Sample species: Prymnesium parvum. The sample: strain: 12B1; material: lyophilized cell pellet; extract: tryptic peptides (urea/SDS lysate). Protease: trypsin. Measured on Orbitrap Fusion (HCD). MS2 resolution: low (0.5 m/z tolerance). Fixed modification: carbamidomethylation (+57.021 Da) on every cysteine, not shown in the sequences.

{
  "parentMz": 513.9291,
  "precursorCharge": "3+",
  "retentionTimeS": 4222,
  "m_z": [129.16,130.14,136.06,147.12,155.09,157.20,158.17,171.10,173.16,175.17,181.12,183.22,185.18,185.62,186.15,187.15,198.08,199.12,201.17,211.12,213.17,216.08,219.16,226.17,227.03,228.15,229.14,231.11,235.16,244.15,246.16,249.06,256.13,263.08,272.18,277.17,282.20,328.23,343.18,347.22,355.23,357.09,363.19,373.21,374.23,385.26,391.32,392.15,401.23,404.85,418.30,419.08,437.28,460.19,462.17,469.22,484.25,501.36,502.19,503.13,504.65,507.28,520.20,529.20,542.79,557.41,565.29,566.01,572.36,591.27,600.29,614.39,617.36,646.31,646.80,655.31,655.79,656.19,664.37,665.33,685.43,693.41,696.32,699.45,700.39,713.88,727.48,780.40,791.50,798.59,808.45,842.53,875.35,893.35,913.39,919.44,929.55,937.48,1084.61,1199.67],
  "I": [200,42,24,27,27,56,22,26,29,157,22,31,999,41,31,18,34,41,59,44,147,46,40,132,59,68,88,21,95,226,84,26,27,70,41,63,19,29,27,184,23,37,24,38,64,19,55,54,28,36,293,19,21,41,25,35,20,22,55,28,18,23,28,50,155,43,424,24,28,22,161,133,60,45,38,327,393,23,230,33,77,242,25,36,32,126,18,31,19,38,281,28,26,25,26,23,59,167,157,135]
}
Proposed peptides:
1. LVQDFEDKFATAR (99%)
PTMs: none
Chemical formula: C69H106N18O22
Calculated mass: 1538.7729 Da
Precursor error: -4.8 ppm
Explained intensity: 56%
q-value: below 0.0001
Taxon: Prymnesium parvum
Measured neutral mass: 1538.765 Da
Residues the ladder does not order: none
Peak identities: 175.17: y1 | 246.16: y2 | 347.22: y3 | 418.30: y4 | 565.29: y5 | 693.41: y6 | 808.45: y7 | 404.85: y7++ | 937.48: y8 | 469.22: y8++ | 1084.61: y9 | 542.79: y9++ | 1199.67: y10 | 600.29: y10++ | 664.37: y11++ | 713.88: y12++ | 213.17: b2 | 228.15: y2-H2O | 229.14: y2-NH3 | 655.31: y11-H2O++ | 185.18: a2 | 226.17: y6-H2O+++ or y6-NH3+++